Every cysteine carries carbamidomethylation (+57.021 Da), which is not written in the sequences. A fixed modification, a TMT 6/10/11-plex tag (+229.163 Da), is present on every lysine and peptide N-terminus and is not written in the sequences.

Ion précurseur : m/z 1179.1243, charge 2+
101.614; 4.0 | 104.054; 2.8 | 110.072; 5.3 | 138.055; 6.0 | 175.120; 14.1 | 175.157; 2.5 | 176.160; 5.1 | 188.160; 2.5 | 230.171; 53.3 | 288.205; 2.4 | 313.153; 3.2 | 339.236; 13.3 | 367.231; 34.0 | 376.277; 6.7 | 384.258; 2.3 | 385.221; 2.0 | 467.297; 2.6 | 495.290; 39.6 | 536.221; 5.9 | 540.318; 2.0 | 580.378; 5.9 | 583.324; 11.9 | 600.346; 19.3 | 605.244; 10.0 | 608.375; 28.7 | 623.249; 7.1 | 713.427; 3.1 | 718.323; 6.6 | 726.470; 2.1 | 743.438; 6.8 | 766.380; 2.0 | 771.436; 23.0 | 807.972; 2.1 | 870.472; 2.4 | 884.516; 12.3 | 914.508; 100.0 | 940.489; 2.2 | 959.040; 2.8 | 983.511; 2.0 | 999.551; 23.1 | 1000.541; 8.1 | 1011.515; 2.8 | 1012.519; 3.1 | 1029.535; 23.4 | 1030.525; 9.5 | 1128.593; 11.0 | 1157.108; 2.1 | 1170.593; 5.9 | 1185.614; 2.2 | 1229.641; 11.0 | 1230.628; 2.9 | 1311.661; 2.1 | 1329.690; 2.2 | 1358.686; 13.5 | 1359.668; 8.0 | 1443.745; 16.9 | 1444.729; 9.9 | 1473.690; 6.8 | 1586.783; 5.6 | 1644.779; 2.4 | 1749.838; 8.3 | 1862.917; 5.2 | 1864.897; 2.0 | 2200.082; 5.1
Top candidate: HQLYIDETVN(deam)SNIPTNLR
Conf.: 98%
Not ruled out: nothing close
Modifications: deamidation on N10
Chemical formula: C100[13C]4H166N27[15N]O34
Calculated mass: 2356.2226 Da
Explained intensity: 78%
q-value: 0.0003
Protein: Fibrinogen beta chain (FGB, P02675)
Protein's organism: Homo sapiens
Precursor neutral mass: 2356.234 Da
Order not fixed by the main ion series: S11-N12, P14-N16
Ions assigned:
imm. H 110.072
y1 175.120
intact tag 230.171
y2 288.205
internal PTN 313.153
a1 339.236
b1 367.231
y3-NH3 385.221
a2 467.297
b2 495.290
a3 580.378
y5-NH3 583.324
y5 600.346
b3 608.375
y6 713.427
a4 743.438
b4 771.436
b5 884.516
y8 914.508
b6 999.551
y9-H2O 1011.515
y9-NH3 1012.519
y9 1029.535
b7 1128.593
precursor-NH3 2+ 1170.593
b8 1229.641
b9-NH3 1311.661
y12 1358.686
b10 1443.745
y14 1586.783
b12 1644.779
y15 1749.838

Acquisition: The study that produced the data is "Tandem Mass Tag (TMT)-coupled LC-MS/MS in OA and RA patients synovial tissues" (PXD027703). Sampled organism(s): Homo sapiens. Recorded for this sample: run type: fraction series; material: synovial tissue; mixed groups: rheumatoid arthritis pools and osteoarthritis pools; extract: high pH reversed-phase peptide fraction. Digestion enzyme: trypsin. Instrument: Q Exactive, HCD.